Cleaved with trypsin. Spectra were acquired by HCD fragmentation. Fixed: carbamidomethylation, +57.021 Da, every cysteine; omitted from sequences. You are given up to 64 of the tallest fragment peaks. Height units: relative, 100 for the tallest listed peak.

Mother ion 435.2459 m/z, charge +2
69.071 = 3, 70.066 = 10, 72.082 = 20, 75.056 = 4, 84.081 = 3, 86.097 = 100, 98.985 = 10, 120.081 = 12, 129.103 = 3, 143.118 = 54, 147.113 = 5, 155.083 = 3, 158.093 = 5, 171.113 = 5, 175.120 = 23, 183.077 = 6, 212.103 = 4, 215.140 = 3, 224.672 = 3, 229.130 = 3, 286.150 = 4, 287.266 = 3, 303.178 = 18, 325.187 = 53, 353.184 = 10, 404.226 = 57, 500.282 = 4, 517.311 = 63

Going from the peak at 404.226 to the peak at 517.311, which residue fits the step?
Measured gap 113.085 versus residue mass 113.084: a match to leucine or isoleucine (L/I).

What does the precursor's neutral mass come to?
Evaluating 2 × (m/z − 1.00728) gives 868.477 Da.

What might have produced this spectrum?
[Gln->pyro-Glu]-QAGIITGAR
Match confidence: very strong, 99%

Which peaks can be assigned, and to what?
L/I immonium	86.097
y5	517.311
y4	404.226
internal-GI-CO	143.118
a4	325.187
y1	175.120
y3	303.178
b4	353.184
b2	183.077
internal-GI	171.113
y1-NH3	158.093
y3-NH3	286.150
a3	212.103
y5-NH3	500.282
internal-IT	215.140
y2-NH3	229.130
a2	155.083

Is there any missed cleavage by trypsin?
None were missed.